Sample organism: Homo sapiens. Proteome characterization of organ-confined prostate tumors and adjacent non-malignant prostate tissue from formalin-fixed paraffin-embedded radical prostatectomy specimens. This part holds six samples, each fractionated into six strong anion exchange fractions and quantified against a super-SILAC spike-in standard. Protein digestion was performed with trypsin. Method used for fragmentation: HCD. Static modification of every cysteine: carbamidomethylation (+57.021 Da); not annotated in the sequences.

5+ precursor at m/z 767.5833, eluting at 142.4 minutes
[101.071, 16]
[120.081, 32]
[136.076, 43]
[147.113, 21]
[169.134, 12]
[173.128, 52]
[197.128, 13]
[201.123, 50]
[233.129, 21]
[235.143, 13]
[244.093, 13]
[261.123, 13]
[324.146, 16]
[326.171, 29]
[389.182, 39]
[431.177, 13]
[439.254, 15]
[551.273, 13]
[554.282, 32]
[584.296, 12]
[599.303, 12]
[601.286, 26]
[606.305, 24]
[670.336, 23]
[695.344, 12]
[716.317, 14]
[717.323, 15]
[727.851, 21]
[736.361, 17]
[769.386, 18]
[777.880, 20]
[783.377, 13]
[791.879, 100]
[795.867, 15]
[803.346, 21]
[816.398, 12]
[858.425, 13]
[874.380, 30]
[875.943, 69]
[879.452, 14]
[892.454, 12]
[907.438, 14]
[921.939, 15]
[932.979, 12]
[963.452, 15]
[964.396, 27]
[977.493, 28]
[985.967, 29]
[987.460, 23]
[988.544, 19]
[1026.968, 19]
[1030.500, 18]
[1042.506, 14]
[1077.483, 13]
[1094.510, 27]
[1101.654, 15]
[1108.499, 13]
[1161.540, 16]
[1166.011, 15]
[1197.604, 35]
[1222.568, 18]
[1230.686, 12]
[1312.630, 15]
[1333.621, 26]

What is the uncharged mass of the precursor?
Mass (neutral) 3832.880 Da, computed as (m/z − 1.00728) × 5.

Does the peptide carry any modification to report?
Yes (deamidation on N29).

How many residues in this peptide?
Length: 34 residues.

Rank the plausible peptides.
WHNLPAHQGAVQDQPYQLPVEIDPLIASN[+0.9840]TGMHR, probability 0.99

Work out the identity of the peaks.
- 601.286: y(5)
- 716.317: y(6)
- 803.346: y(7)
- 874.380: y(8)
- 987.460: y(9)
- 1197.604: y(11)
- 599.303: y(11)^2
- 1312.630: y(12)
- 777.880: y(14)^2
- 875.943: y(16)^2
- 584.296: y(16)^3
- 324.146: b(2)
- 551.273: b(4)
- 606.305: b(11)^2
- 670.336: b(12)^2
- 727.851: b(13)^2
- 791.879: b(14)^2
- 921.939: b(16)^2
- 985.967: b(17)^2
- 1042.506: b(18)^2
- 695.344: b(18)^3
- 783.377: b(14)-NH3^2
- 169.134: internal-PV-CO
- 197.128: internal-PV
- 233.129: internal-PY-CO
- 244.093: internal-QD
- 261.123: internal-PY
- 326.171: internal-PVE
- 389.182: internal-QPY
- 439.254: internal-LPVE
- 554.282: internal-PVEID
- 101.071: imm. Q
- 136.076: imm. Y

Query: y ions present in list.
y5, y6, y7, y8, y9, y11, y12, y14 and y16.